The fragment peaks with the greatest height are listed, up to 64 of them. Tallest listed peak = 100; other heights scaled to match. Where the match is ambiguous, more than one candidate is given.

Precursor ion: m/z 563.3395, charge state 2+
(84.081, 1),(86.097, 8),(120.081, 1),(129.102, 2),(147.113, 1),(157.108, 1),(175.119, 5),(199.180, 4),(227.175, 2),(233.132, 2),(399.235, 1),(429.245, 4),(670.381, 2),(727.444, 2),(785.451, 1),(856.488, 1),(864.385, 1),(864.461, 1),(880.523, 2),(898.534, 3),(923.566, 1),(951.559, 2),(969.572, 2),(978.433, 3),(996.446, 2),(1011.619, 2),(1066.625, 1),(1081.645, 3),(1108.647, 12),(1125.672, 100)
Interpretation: RLEGLTPLAR
Confidence: 90%
Chemical formula: C49H88N16O14
Theoretical neutral mass: 1124.6666 Da
Error: -1.9 ppm
Explained intensity: 73%
Cleavages seen: 6 of 9
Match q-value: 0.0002
Order not shown by the fragments: G4-T6, P7-L8
Interpreted peaks:
86.097,Imm-L/I
157.108,y1-H2O
175.119,y1
399.235,b3
670.381,b6
727.444,y7
856.488,y8
880.523,b8
923.566,a9
951.559,b9
969.572,y9
1125.672,p

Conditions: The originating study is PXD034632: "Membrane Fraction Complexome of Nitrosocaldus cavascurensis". The sample analysed here came from Candidatus Nitrosocaldus cavascurensis. Experimental condition: material: cell membrane fraction; medium: freshwater medium with 1 mM ammonium chloride and 1 mM pyruvate; setting: bioreactor batch culture at 68 °C, pH 7.0; extract: n-dodecyl-beta-D-maltoside solubilized membrane proteins, blue-native PAGE gel bands. Digestion of the proteins employed trypsin. The measurements were made on Q Exactive HF. Multiply charged fragments may be listed at their singly charged m/z, since the data were charge-deconvoluted.